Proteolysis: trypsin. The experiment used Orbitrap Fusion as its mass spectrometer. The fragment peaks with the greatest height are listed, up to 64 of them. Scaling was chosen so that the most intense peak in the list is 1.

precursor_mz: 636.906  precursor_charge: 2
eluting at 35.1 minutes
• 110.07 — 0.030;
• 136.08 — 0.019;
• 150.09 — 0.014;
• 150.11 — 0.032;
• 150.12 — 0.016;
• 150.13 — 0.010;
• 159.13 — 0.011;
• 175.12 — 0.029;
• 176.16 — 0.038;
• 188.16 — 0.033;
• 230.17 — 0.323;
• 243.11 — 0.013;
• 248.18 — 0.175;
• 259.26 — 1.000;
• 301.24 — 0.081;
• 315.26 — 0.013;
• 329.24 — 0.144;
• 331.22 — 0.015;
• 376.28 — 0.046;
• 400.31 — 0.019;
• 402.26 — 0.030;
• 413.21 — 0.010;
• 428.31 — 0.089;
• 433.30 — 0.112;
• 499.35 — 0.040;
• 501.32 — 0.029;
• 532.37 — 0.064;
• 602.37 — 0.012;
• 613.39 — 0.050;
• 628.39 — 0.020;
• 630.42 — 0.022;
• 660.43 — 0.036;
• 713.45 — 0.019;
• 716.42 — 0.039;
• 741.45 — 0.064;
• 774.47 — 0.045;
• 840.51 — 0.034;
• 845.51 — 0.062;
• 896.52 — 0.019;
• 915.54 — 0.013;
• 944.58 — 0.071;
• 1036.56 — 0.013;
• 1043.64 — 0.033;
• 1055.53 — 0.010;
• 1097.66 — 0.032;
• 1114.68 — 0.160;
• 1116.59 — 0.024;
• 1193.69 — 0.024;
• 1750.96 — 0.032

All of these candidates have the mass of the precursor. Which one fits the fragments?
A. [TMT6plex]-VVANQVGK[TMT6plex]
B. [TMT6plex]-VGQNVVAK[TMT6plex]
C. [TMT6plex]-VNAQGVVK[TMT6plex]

A. Count the b and y ions that match: 13 for A, 3 for B and 3 for C.

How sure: 99%
Marked peaks:
| m/z | ion |
|---|---|
| 230.17 | cleaved tag |
| 329.24 | b1 |
| 433.30 | y2 |
| 428.31 | b2 |
| 301.24 | a1 |
| 944.58 | y7 |
| 532.37 | y3 |
| 741.45 | b5 |
| 845.51 | y6 |
| 613.39 | b4 |
| 376.28 | y1 |
| 774.47 | y5 |
| 499.35 | b3 |
| 660.43 | y4 |
| 840.51 | b6 |
| 628.39 | precursor-NH3++ |
| 400.31 | a2 |
| 713.45 | a5 |
| 413.21 | int. VANQ |